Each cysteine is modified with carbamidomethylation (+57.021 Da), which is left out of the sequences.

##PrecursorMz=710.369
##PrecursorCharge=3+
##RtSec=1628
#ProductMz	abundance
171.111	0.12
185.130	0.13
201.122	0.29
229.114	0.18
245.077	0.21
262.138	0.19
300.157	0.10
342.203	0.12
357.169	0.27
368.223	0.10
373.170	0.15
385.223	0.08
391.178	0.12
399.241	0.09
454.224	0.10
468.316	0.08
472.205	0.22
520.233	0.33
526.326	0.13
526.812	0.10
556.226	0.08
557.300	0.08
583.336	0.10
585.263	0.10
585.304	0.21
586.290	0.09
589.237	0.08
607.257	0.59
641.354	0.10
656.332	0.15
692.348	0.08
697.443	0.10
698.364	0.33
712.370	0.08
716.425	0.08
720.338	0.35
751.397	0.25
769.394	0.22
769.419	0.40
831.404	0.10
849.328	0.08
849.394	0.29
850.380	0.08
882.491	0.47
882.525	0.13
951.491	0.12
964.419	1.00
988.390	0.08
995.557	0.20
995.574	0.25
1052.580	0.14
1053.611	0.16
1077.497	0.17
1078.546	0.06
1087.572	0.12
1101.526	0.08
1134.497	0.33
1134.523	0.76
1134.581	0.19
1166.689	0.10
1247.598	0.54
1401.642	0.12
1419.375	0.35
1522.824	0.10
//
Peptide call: DLQDIIAILGIDELSEEDK (99%)
Intensity explained: 60%
Backbone bonds with an ion: 13 of 18
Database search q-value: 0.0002
What each peak is: 171.111: int. LG, 185.130: int. IA, 201.122: a2, 245.077: int. DE, 262.138: y2, 342.203: int. DII, 373.170: y3-18, 391.178: y3, 472.205: b4, 520.233: y4, 589.237: y5-18, 607.257: y5, 698.364: b6, 720.338: y6, 751.397: b7-18, 769.419: b7, 849.394: y7, 882.491: b8, 964.419: y8, 995.574: b9, 1052.580: b10, 1077.497: y9, 1134.523: y10, 1247.598: y11, 1522.824: b14

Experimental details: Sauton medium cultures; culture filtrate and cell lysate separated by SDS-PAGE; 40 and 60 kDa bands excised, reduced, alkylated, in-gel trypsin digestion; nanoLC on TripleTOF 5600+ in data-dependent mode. Conditions of this sample: organism: Mycobacterium bovis BCG; medium: Sauton medium; extract: SDS-PAGE gel band, in-gel trypsin digest. The digest was prepared with trypsin. The peptides were measured on TripleTOF 5600.